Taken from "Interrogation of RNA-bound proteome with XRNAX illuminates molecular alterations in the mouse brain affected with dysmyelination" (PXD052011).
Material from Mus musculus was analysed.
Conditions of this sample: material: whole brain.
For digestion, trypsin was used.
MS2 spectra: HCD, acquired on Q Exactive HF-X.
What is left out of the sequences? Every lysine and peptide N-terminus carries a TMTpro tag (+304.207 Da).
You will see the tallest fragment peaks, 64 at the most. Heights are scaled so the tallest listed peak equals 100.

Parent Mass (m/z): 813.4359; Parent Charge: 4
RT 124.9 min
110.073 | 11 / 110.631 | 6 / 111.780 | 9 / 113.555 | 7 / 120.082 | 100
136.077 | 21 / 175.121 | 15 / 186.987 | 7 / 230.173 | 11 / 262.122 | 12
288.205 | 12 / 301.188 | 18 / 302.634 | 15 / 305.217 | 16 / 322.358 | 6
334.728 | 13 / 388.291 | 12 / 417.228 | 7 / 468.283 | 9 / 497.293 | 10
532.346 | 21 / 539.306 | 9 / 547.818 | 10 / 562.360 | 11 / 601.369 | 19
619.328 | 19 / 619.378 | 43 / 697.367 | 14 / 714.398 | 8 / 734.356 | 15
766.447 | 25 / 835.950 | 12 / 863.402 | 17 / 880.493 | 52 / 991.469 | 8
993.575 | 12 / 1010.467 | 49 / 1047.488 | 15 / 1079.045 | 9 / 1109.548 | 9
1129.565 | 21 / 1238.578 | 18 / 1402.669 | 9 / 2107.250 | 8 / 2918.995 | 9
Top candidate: NLSFNITEDELKEVFEDAMEIR, probability 99%
PTMs: only the fixed ones; Calculated mass: 3249.6724 Da; Bonds covered: 15 of 21; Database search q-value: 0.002; Species: Mus musculus; Measured neutral mass: 3249.714 Da; Order not fixed by the main ion series: N1-L2, E8-L11, A18-E20
What each peak is:
120.082: immonium F
880.493: b5
1010.467: y8
619.378: b3
766.447: b4
1129.565: y16²⁺
532.346: b2
601.369: b3-H2O
619.328: y5
1238.578: y10
863.402: y7
305.217: cleaved tag
734.356: y6
175.121: y1
835.950: y11²⁺
993.575: b6
262.122: int(FN)
288.205: y2
562.360: int(KE)
1109.548: y9
1079.045: y15²⁺